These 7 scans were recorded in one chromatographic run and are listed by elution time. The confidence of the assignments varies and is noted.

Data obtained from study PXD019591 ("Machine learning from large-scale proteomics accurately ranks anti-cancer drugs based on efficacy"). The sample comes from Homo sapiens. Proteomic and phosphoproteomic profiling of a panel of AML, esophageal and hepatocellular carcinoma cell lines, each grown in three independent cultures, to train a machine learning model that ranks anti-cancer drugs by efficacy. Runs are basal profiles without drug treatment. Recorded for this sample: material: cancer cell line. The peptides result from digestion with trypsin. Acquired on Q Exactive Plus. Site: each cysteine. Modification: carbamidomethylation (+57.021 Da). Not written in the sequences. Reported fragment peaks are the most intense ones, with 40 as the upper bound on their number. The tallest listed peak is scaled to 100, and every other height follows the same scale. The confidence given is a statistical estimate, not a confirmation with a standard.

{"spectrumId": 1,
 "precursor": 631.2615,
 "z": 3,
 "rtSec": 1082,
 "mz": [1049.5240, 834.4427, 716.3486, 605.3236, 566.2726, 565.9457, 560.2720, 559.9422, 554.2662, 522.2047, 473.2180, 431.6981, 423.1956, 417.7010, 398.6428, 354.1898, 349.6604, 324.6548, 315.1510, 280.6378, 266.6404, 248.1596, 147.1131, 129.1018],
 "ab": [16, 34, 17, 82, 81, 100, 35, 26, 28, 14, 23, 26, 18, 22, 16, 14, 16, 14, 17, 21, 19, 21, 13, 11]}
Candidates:
* GRAS[Phospho]S[Phospho]HSSQTQGGGSVTK - 45%
* GRAS[Phospho]SHS[Phospho]SQTQGGGSVTK - 20%
* GRASS[Phospho]HS[Phospho]SQTQGGGSVTK - 10%
* GRAS[Phospho]SHSS[Phospho]QTQGGGSVTK - 10%
Measured neutral mass: 1890.763 Da
Peak assignments, taking the likeliest candidate:
y1-H2O 129.1018
y1 147.1131
y2 248.1596
b4-H3PO4 354.1898
y12-NH3++ 560.2720
y7 605.3236
y8-NH3 716.3486
y9 834.4427
y11 1049.5240

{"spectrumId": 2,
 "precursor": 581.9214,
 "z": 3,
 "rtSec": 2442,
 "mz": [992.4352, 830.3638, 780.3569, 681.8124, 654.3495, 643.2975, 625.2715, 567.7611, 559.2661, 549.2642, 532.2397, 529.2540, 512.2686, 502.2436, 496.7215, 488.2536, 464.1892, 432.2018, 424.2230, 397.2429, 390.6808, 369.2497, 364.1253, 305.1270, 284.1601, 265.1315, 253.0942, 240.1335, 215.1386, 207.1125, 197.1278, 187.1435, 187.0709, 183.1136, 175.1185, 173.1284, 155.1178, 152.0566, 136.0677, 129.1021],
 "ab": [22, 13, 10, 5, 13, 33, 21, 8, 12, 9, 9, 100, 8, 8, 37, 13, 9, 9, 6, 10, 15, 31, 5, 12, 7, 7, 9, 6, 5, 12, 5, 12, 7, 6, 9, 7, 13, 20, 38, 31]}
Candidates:
* S[Phospho]LTLDAAPDHNPPCR - 98%
Mods: phosphorylation on S1; Protein: Next to BRCA1 gene 1 protein (NBR1, Q14596); Position in protein: 656-670; Measured neutral mass: 1742.742 Da; Order not shown by the fragments: S1-T3, P8-D9, P13-C14
Peak assignments:
y1 175.1185
b2-H3PO4 183.1136
int. DA 187.0709
int. LT-CO 187.1435
int. LT-H2O 197.1278
int. LT 215.1386
int. AAP 240.1335
a2 253.0942
y4++ 265.1315
b3-H3PO4 284.1601
b3-H2O 364.1253
y6++ 390.6808
b4-H3PO4 397.2429
y3 432.2018
int. PDHN 464.1892
y8++ 496.7215
b10-H3PO4++ 502.2436
b5-H3PO4 512.2686
y4 529.2540
y9++ 532.2397
precursor-H3PO4+++ 549.2642
b11-H3PO4++ 559.2661
y10++ 567.7611
y11++ 625.2715
y5 643.2975
b7-H3PO4 654.3495
y12++ 681.8124
y6 780.3569
y8 992.4352

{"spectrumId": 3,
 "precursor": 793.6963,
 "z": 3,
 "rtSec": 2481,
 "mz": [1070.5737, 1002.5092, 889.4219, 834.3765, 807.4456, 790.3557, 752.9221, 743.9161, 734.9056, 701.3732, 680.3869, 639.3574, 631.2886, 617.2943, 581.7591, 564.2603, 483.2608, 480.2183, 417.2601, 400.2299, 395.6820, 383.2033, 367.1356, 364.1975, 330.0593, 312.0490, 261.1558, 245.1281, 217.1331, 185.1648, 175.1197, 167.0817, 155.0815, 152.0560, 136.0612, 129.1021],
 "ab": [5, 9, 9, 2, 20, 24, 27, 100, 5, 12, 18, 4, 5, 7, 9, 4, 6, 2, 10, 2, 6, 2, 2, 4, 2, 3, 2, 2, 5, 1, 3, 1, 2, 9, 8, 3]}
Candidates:
* NDHLTSTTSS[Phospho]PGVIVPESSENK - 55%
* NDHLTSTTS[Phospho]SPGVIVPESSENK - 10%
* NDHLTS[Phospho]TTSSPGVIVPESSENK - 10%
* NDHLT[Phospho]STTSSPGVIVPESSENK - 5%
Measured neutral mass: 2378.067 Da
Peak assignments, taking the likeliest candidate:
y1-H2O 129.1021
y2 261.1558
b3 367.1356
y7++ 395.6820
b4 480.2183
y5 564.2603
y7 790.3557
y8 889.4219
y9 1002.5092

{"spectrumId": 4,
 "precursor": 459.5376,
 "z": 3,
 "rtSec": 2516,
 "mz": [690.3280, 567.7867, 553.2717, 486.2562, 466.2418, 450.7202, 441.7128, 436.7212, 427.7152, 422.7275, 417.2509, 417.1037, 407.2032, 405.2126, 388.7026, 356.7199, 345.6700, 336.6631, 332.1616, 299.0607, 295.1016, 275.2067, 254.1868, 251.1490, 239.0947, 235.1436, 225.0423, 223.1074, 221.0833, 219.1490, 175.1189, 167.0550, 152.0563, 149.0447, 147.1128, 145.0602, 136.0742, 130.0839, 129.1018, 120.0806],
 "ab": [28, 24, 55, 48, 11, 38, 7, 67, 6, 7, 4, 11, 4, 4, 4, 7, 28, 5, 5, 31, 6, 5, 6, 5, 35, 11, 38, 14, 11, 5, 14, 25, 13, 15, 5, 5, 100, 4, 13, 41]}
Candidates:
* GSYVS[Phospho]IHSSGFR - 99%
Mods: phosphorylation on S5; Measured neutral mass: 1375.591 Da; Order not shown by the fragments: G1-S2, Y3-I6, S9-F11
Peak assignments:
F immonium 120.0806
Y immonium 136.0742
b2 145.0602
y1 175.1189
int. IH 251.1490
y6-H2O++ 336.6631
y6++ 345.6700
b8-H3PO4++ 407.2032
y8-H3PO4++ 436.7212
b9-H3PO4++ 450.7202
y4 466.2418
y9-H3PO4++ 486.2562
y5 553.2717
y10-H3PO4++ 567.7867
y6 690.3280

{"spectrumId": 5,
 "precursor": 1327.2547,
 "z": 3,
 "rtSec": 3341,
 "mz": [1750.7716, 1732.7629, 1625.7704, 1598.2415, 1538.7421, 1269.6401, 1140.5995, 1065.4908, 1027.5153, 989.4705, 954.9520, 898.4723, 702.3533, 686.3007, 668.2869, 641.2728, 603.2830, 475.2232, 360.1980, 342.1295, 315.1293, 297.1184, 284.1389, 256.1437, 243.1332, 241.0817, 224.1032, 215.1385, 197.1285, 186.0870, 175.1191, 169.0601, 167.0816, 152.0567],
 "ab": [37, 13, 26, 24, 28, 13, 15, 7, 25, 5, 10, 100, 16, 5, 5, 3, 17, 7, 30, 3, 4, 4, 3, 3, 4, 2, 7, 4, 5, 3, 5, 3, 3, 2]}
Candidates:
* ELEGQEPEPRPTEEEPGS[Phospho]PWSGPDELEPVVQDGQR - 90%
Mods: phosphorylation on S18; Protein: Zinc finger protein ZFPM1 (ZFPM1, Q8IX07); Position in protein: 67-101; Measured neutral mass: 3978.742 Da; Order not shown by the fragments: E1-L2, E3-E6, P7-E15, P16-S18, P19-W20, G22-D24, P28-V29, G33-Q34
Peak assignments:
y1 175.1191
int. GQ 186.0870
int. PV 197.1285
a2 215.1385
b2 243.1332
int. PW-CO 256.1437
int. PW 284.1389
int. EGQ-H2O 297.1184
int. EGQ 315.1293
int. PDE 342.1295
y3 360.1980
y4 475.2232
y5 603.2830
b6-H2O 668.2869
b6 686.3007
y6 702.3533
y8 898.4723
y17++ 954.9520
y18-H3PO4++ 989.4705
y9 1027.5153
y10 1140.5995
y11 1269.6401
y14 1538.7421
y15 1625.7704
b15-H2O 1732.7629
b15 1750.7716

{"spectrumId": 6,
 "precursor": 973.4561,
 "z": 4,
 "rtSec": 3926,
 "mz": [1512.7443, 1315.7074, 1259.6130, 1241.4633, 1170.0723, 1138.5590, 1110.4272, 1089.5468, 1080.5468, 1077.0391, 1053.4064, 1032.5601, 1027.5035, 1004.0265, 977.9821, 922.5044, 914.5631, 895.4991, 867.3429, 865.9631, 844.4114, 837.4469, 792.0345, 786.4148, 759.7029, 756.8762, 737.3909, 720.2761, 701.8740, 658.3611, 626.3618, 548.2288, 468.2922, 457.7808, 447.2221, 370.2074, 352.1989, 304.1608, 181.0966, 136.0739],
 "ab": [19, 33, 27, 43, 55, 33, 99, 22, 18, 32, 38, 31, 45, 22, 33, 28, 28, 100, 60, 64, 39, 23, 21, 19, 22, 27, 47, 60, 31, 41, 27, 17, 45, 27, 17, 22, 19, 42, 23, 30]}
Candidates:
* KKS[Phospho]PASTFALSSQVPDVMVVGEPTLMGGEFGDEDER - 50%
* KKSPASTFALS[Phospho]SQVPDVMVVGEPTLMGGEFGDEDER - 15%
* KKSPAS[Phospho]TFALSSQVPDVMVVGEPTLMGGEFGDEDER - 15%
* KKSPAST[Phospho]FALSSQVPDVMVVGEPTLMGGEFGDEDER - 5%
Protein: LIM domain-binding protein 1 (LDB1, Q86U70); Position in protein: 321-356; Measured neutral mass: 3889.795 Da
Peak assignments, taking the likeliest candidate:
y2 304.1608
y4 548.2288
b13-H3PO4++ 658.3611
y6 720.2761
b14++ 756.8762
y7 867.3429
b18++ 977.9821
b19++ 1027.5035
y9 1053.4064
b20++ 1077.0391
y10 1110.4272
b22++ 1170.0723
y11 1241.4633
b13-H3PO4 1315.7074
b14 1512.7443

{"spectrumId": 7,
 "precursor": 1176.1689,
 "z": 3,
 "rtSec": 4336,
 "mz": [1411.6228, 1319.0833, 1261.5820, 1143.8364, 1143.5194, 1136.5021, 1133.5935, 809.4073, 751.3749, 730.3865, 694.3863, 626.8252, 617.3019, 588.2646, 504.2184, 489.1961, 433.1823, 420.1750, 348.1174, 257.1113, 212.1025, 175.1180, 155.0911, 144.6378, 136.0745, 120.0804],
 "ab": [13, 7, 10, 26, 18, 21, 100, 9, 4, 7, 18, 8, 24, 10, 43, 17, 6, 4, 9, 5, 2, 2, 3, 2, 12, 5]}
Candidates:
* [Acetyl]-VDYSVWDHIEVS[Phospho]DDEDETHPNIDTASLFR - 50%
* [Acetyl]-VDYSVWDHIEVSDDEDET[Phospho]HPNIDTASLFR - 30%
* [Acetyl]-VDYS[Phospho]VWDHIEVSDDEDETHPNIDTASLFR - 5%
Protein: Hsp90 co-chaperone Cdc37 (CDC37, Q16543); Position in protein: 2-30; Measured neutral mass: 3525.485 Da
Peak assignments, taking the likeliest candidate:
F immonium 120.0804
Y immonium 136.0745
y1 175.1180
int. PN 212.1025
b2 257.1113
b3 420.1750
b4-H2O 489.1961
b5-H2O 588.2646
y11-H2O++ 626.8252
y6 694.3863
y7 809.4073
y10 1133.5935
y20-H3PO4++ 1136.5021
precursor-H3PO4+++ 1143.5194
y22-H3PO4++ 1261.5820
y23-H3PO4++ 1319.0833